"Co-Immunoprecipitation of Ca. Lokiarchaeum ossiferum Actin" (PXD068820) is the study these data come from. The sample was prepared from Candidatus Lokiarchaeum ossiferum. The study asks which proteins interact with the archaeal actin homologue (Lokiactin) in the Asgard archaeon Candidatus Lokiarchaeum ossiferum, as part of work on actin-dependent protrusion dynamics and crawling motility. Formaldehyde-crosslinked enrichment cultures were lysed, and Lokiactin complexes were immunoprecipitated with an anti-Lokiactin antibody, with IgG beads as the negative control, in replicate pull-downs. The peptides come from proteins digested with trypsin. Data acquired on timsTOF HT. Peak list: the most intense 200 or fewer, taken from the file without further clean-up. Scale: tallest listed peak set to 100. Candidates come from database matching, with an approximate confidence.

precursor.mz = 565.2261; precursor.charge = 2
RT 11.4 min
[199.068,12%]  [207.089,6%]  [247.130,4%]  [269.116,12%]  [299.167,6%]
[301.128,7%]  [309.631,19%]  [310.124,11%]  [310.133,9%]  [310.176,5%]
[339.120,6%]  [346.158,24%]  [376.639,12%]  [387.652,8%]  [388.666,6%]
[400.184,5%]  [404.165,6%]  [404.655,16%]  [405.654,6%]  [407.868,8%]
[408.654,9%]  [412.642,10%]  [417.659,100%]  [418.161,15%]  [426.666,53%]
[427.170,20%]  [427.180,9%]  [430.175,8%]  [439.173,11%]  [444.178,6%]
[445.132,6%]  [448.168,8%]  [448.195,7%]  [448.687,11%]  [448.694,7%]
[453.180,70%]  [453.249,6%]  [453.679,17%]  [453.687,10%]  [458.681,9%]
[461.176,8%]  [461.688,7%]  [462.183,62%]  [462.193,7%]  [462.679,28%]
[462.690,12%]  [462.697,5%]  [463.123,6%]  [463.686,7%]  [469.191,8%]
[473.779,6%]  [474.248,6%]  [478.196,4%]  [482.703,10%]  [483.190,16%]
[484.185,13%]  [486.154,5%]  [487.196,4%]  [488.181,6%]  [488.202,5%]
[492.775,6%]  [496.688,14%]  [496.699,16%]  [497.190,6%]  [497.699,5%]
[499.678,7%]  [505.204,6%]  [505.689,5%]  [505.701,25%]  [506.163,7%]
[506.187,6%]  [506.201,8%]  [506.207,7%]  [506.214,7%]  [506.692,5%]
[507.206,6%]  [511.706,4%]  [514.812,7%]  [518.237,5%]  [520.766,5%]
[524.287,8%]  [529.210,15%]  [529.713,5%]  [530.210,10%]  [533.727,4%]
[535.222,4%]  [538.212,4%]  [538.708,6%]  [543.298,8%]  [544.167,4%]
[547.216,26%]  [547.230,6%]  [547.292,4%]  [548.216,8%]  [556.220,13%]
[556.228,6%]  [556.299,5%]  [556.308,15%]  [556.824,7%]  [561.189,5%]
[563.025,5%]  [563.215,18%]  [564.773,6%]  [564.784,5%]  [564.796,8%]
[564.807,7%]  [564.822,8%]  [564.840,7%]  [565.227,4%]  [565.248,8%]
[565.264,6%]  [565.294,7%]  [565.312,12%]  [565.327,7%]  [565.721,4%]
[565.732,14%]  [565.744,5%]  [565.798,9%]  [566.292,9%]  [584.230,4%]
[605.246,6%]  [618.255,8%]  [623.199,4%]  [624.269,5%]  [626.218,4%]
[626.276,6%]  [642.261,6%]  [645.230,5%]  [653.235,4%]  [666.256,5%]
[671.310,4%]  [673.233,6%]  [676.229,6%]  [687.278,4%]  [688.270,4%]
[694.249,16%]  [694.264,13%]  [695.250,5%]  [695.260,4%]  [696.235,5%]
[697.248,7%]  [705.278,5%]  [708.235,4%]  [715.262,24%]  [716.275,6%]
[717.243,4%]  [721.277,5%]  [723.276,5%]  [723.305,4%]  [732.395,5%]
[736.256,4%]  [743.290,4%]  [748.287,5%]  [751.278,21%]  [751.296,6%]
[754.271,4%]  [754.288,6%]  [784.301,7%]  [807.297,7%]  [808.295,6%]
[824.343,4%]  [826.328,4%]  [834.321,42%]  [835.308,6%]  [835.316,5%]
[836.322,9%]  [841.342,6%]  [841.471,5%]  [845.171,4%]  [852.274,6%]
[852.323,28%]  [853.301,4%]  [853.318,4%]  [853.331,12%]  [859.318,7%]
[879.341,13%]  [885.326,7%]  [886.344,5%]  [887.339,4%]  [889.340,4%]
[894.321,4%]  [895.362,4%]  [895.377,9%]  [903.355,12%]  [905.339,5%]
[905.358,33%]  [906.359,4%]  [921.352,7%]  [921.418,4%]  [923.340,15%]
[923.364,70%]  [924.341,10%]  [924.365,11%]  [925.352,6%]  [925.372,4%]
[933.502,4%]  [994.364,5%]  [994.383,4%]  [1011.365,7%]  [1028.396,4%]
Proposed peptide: C[Carbamidomethyl]KGC[Carbamidomethyl]GTC[Carbamidomethyl]VST
Confidence in the match: good, 95%
Not ruled out: none
Mods: carbamidomethylation on C1, carbamidomethylation on C4 and carbamidomethylation on C7; Elemental formula: C41H72N14O17S3; Calculated monoisotopic mass: 1128.4362 Da; Mass error: +1.3 ppm; Matched intensity: 22%; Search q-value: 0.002; Observed mass: 1128.438 Da; Residues whose order the peaks leave open: C1-G3, T6-C7
Matched peaks:
346.158,b3
412.642,b7 2+
448.195,y4-H2O
453.180,b8-H2O 2+
453.679,b8-H2O 2+ isotope
462.183,b8 2+
478.196,a4
488.181,b4-H2O
496.688,b9-H2O 2+
497.190,b9-H2O 2+ isotope
505.701,b9 2+
506.187,b4
506.201,b9 2+ isotope
556.220,prec-H2O 2+
563.215,b5
565.227,prec 2+
624.269,y6
784.301,y7
895.362,a8
905.358,b8-H2O
906.359,b8-H2O isotope
923.364,b8
924.365,b8 isotope
925.372,b8 2nd isotope